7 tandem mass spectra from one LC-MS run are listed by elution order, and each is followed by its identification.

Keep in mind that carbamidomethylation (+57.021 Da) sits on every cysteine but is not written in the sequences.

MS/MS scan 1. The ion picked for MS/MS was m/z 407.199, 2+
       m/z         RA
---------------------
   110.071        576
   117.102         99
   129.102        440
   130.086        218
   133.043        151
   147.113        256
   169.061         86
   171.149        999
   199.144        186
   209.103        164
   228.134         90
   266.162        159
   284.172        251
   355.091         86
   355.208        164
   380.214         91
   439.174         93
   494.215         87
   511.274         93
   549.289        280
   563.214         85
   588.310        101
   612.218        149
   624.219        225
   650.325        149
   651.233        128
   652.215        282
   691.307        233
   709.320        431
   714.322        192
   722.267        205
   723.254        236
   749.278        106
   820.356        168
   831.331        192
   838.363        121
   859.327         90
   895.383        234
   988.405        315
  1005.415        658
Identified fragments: 147.113 (y1 +K) | 714.322 (y6) | 129.102 (y1-18) | 130.086 (y1-17) | 650.325 (y6-64) | 266.162 (a3) | 110.071 (imm(H))
Possible identities:
1. VHGEPM[Oxidation]K, fairly confident
Modified residues: oxidation on M6
Order not fixed by the main ion series: H2-M6
Looks chimeric with: VVQGECGHAHK [z=3] - 199.144 (b2) | 284.172 (y2) | 355.208 (y3) | 549.289 (y5) | 709.320 (y6) | 838.363 (y7) | 895.383 (y8)

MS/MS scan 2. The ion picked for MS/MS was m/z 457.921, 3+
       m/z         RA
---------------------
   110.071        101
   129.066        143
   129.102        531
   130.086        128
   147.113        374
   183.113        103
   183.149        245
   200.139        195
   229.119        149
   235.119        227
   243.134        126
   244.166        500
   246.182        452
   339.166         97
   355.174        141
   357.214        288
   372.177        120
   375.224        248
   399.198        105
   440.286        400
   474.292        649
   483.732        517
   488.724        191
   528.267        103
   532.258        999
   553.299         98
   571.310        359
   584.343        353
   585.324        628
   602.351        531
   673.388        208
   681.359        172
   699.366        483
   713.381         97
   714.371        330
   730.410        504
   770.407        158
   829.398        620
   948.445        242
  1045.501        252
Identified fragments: 147.113 (y1 +K) | 246.182 (y2 +V) | 375.224 (y3 +E) | 474.292 (y4 +V) | 602.351 (y5 +Q) | 673.388 (y6 +A) | 730.410 (y7 +G) | 200.139 (b2 +AK) | 571.310 (b5 +LEE) | 699.366 (b7 +AG) | 770.407 (b8 +A) | 129.102 (y1-18) | 130.086 (y1-17) | 357.214 (y3-18) | 584.343 (y5-18) | 585.324 (y5-17) | 713.381 (y7-17) | 183.113 (b2-17) | 553.299 (b5-18) | 681.359 (b7-18) | 129.066 (int AG) | 229.119 (int VE) | 243.134 (int LE) | 372.177 (int LEE)
Possible identities:
1. AKLEEAGAQVEVK, confident
Modified residues: none
Order not fixed by the main ion series: A1-K2, L3-E5

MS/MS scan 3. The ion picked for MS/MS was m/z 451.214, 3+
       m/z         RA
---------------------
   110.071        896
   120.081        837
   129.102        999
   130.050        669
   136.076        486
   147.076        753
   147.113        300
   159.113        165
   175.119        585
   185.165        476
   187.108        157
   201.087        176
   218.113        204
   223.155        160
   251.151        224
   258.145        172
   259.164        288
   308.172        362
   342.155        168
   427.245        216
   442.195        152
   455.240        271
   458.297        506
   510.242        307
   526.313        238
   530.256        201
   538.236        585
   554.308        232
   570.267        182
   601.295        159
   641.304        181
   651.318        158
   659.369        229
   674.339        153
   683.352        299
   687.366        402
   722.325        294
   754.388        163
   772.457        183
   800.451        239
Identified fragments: 147.113 (y1 +K) | 538.236 (b4) | 651.318 (b5 +L) | 129.102 (y1-18) | 258.145 (y2-18) | 342.155 (y5-18^2) | 510.242 (a4) | 110.071 (imm(H)) | 120.081 (imm(F)) | 136.076 (imm(Y))
Possible identities:
1. DREHLFYDEK, fairly confident
Modified residues: none
Order not fixed by the main ion series: D1-H4, F6-E9

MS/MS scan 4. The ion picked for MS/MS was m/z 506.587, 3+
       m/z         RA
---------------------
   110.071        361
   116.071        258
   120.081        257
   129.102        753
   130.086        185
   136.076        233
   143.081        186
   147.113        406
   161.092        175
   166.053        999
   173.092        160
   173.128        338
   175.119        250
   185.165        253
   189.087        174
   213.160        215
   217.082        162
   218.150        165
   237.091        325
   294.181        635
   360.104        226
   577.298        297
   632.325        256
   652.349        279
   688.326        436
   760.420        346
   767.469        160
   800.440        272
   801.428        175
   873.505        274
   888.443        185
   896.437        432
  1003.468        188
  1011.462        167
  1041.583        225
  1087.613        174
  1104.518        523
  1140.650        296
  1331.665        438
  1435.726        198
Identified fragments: 147.113 (y1 +K) | 688.326 (y6) | 888.443 (y8 +SI) | 1003.468 (y9 +D) | 1104.518 (y10 +T) | 129.102 (y1-18) | 130.086 (y1-17) | 110.071 (imm(H))
Possible identities:
1. VNSITDSIDSTTHK, fairly confident
Modified residues: none
Order not fixed by the main ion series: V1-I4, S7-I8, D9-H13

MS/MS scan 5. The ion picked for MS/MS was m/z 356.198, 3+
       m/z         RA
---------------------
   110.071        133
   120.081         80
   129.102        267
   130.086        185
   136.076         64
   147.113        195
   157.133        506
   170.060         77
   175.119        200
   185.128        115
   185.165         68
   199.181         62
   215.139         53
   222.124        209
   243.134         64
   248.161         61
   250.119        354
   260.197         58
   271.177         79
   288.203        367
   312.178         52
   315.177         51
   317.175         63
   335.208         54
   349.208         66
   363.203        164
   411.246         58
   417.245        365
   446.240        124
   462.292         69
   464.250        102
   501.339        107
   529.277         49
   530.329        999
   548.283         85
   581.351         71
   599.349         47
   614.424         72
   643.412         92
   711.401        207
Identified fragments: 175.119 (y1 +R) | 312.178 (y2 +H) | 411.246 (y3 +V) | 581.351 (y5 +GL) | 110.071 (imm(H))
Possible identities:
1. WGELGLVHR, fairly confident
Modified residues: none
Order not fixed by the main ion series: W1-L4, G5-L6

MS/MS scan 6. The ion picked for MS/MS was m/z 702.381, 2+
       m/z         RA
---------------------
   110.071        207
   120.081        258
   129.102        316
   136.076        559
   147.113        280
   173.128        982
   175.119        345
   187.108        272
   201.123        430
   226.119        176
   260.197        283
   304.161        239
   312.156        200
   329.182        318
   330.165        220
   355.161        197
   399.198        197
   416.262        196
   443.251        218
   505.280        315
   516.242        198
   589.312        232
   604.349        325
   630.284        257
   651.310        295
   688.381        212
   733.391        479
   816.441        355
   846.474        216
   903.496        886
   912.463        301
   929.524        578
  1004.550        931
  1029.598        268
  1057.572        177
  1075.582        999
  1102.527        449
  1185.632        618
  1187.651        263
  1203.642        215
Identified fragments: 147.113 (y1 +K) | 260.197 (y2 +I) | 505.280 (y4 +NM) | 604.349 (y5 +V) | 733.391 (y6 +E) | 846.474 (y7 +L) | 903.496 (y8 +G) | 1004.550 (y9 +T) | 1075.582 (y10 +A) | 1203.642 (y11 +Q) | 201.123 (b2 +SL) | 329.182 (b3 +Q) | 129.102 (y1-18) | 443.251 (y8-18^2) | 1057.572 (y10-18) | 1185.632 (y11-18) | 312.156 (b3-17) | 173.128 (a2)
Possible identities:
1. SLQATGLEVNMIK, confident
Modified residues: none
Order not fixed by the main ion series: S1-L2, N10-M11

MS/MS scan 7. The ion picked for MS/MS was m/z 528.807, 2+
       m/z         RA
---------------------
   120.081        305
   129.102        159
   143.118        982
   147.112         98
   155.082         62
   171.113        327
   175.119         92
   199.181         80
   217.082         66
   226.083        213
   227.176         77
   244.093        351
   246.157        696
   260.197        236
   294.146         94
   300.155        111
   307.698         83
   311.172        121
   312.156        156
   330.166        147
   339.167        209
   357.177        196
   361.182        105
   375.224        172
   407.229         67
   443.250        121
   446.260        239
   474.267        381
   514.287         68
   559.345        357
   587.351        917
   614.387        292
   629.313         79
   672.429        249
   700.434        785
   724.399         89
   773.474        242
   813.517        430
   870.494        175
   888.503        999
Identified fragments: 175.119 (y1 +R) | 246.157 (y2 +A) | 361.182 (y3 +D) | 474.267 (y4 +L) | 587.351 (y5 +I) | 700.434 (y6 +L) | 813.517 (y7 +L) | 244.093 (b2 +EN) | 357.177 (b3 +L) | 226.083 (b2-18) | 339.167 (b3-18) | 199.181 (int LL-28) | 227.176 (int LL) | 300.155 (int LDA)
Possible identities:
1. ENLLILDAR, confident
Modified residues: none
Order not fixed by the main ion series: E1-N2

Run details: Protein digestion was performed with trypsin. Data acquired on Orbitrap Exploris 480.